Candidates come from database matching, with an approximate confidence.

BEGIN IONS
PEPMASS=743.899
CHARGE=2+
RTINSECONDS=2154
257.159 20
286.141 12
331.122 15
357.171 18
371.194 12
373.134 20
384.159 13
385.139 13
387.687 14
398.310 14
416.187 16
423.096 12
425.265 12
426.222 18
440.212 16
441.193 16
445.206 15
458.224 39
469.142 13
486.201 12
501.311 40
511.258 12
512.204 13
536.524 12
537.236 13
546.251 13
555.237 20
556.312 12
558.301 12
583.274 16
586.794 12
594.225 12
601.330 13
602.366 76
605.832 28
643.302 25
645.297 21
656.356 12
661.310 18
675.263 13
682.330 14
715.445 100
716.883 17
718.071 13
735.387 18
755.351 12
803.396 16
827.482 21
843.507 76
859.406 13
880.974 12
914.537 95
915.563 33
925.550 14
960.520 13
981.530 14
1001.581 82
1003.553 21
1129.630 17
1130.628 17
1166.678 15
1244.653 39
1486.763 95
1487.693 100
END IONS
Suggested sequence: LEDGASAQLTNLVR
Match confidence: 99%
Also possible: none
Elemental formula: C62H107N19O23 | Cleavages seen: 8 of 13 | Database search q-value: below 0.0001 | Protein match: HTH cro/C1-type domain-containing protein (CCNA_02859, A0A0H3CAW1) | Observed mass: 1485.783 Da | Order taken from the database: L1-E2, G4-A5, N11-R14
Peak annotations:
  257.159 y(2)-NH3
  331.122 internal-DGAS
  373.134 internal-EDGA
  501.311 y(4)
  555.237 b(6)-H2O
  556.312 y(11)-H2O 2+
  602.366 y(5)
  715.445 y(6)
  735.387 precursor-NH3 2+
  843.507 y(7)
  914.537 y(8)
  1001.581 y(9)
  1129.630 y(11)
  1130.628 y(11) isotope
  1244.653 y(12)

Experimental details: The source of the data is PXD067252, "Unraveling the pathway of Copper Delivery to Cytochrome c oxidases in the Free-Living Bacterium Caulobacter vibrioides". Organism(s): Caulobacter vibrioides NA1000. The sample: strain: NA1000; material: whole cells. The peptides result from digestion with trypsin. Mass spectrometer: timsTOF Pro.